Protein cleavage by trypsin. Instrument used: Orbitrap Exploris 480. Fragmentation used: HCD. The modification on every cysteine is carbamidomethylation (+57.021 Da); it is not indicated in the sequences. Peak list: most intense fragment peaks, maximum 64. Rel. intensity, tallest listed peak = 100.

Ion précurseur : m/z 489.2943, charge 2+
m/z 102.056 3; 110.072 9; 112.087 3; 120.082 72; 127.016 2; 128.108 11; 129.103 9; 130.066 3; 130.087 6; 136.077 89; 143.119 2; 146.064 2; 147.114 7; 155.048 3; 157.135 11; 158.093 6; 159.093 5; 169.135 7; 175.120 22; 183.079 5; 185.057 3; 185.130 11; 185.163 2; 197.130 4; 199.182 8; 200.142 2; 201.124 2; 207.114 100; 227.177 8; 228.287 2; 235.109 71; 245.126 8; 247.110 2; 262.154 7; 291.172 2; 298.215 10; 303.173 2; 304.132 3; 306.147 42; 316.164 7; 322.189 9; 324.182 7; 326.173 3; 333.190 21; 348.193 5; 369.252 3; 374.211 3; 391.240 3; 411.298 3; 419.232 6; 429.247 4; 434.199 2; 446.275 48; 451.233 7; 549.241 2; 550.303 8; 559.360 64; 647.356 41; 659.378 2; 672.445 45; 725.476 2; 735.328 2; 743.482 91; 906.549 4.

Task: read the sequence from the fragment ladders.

Precursor m/z 489.2943, charge 2+, neutral mass 976.574 Da.

For the y series, read from the C-terminus and start from water plus a proton (19.018):
y1 175.120: +156.102 = R
y2 262.154: +87.034 = S
y3 333.190: +71.036 = A
y4 446.275: +113.085 = L/I
y5 559.360: +113.085 = L/I
y6 672.445: +113.085 = L/I
y7 743.482: +71.037 = A
y8 906.549: +163.067 = Y
Gap between the last y ion and the whole peptide (MH+): 71.03 = A

The b series is read from the N-terminus and starts from a proton (1.007):
b2 235.109: +234.102 = a gap that could be A + Y, or F + S, or H + P
b3 306.147: +71.038 = A
b4 419.232: +113.085 = L/I

Matched to AYALLLASR, 976.571 Da calc. Note that the steps do not separate L from I.

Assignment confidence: 99%
Ions assigned:
immonium R-NH3 112.087
immonium Y 136.077
internal AL-CO 157.135
y1-NH3 158.093
y1 175.120
internal AL 185.130
internal LL-CO 199.182
a2 207.114
internal LL 227.177
b2 235.109
y2-NH3 245.126
y2 262.154
internal ALL 298.215
b3 306.147
y3-NH3 316.164
y3 333.190
internal YAL 348.193
internal ALLL 411.298
b4 419.232
y4-NH3 429.247
y4 446.275
y5 559.360
y6 672.445
y7-H2O 725.476
y7 743.482
y8 906.549